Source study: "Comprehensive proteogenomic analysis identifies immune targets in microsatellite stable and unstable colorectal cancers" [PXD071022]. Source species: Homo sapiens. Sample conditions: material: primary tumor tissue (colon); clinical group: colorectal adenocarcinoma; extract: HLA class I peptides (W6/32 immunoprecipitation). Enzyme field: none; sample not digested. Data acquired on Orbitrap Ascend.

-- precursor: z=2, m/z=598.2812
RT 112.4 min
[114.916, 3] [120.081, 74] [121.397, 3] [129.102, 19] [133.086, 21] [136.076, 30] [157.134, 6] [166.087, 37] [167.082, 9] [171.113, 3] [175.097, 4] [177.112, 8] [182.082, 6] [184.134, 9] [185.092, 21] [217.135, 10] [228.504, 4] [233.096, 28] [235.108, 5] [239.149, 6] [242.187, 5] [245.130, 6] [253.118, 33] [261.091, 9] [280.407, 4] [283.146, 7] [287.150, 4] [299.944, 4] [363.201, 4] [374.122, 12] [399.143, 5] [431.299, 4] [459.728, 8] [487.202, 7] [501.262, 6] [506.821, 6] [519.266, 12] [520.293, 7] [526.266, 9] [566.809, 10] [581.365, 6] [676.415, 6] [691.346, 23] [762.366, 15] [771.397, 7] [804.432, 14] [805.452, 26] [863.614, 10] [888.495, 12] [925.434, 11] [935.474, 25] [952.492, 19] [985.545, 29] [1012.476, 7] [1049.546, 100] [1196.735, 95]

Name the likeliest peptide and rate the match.
* EMMLKFYSF - 0.99

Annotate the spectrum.
120.081	immonium F
136.076	immonium Y
166.087	y1
233.096	a2
235.108	y2-H2O
253.118	y2
261.091	b2
374.122	b3-H2O
459.728	y7-NH3 2+
487.202	b4-H2O
520.293	int. MLKF
526.266	int. KFYS
691.346	y5
762.366	b6-H2O
804.432	y6
925.434	b7-H2O
935.474	y7

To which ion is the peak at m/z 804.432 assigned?
What appears at m/z 804.432 is y6, namely the last 6 residues (LKFYSF), charge 1+.